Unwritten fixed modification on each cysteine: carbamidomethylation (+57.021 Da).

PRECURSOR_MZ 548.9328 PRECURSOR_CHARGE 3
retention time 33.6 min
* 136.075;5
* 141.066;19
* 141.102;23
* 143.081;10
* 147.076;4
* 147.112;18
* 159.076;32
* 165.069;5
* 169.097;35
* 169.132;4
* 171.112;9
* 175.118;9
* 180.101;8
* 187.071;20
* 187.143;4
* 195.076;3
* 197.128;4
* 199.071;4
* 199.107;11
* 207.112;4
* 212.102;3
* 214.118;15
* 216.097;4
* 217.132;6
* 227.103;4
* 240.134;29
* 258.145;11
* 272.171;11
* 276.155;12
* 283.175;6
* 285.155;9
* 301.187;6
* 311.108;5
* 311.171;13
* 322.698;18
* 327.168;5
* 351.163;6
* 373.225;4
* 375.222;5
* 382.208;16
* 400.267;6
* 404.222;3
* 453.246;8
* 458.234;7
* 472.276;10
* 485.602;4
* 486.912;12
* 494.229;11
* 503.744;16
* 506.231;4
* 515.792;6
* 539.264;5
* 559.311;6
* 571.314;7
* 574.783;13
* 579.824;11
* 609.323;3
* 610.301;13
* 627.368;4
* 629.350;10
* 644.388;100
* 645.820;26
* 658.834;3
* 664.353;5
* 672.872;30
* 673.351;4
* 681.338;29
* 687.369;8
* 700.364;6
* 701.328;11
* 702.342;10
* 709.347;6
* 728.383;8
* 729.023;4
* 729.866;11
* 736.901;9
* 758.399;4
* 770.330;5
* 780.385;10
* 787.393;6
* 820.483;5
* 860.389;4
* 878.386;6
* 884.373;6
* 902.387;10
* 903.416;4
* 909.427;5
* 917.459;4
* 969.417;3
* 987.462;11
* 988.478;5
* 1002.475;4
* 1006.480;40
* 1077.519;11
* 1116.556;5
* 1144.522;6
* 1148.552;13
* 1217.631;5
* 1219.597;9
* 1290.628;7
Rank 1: GEPAAAAAPEAGASPVEK and a sodium ion in place of a proton (+21.982 Da), position not fixed by the fragments (90%)
Protein: Myristoylated alanine-rich C-kinase substrate (MARCKS, P29966); Location: 88-105; Measured neutral mass: 1643.777 Da
Assigned peaks: 1006.480: y10+, 159.076: a2+, 240.134: internal PAA, 681.338: y15++, 645.820: y14++, 187.071: b2+, 147.112: y1+, 503.744: y10++, 382.208: internal PAAAA, 214.118: internal AAA, 311.171: internal PAAA, 574.783: y12++, 1148.552: y12+, 610.301: y13++, 486.912: y16+++, 276.155: y2+, 729.866: y16++, 1077.519: y11+, 258.145: y2-H2O+, 472.276: y4+, 285.155: internal AAAA, 1219.597: y13+, 453.246: internal PAAAAA, 687.369: y7+, 1290.628: y14+, 559.311: y5+, 909.427: y9+, 539.264: y11++, 375.222: y3+, 988.478: y10-H2O+, 758.399: y8+, 216.097: internal GAS

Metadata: The sample was taken from Homo sapiens. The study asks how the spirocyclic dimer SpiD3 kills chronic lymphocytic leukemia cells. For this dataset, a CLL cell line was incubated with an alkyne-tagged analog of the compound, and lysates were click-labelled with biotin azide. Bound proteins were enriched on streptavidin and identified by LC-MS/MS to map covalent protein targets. Experimental condition: strain: OSU-CLL; material: cells; treatment: alkyne-tagged analog 19; time: 2 h; extract: click-chemistry biotin azide streptavidin pull-down, tryptic digest. The protease used was trypsin. How were the spectra acquired? On Orbitrap Fusion Lumos, using HCD.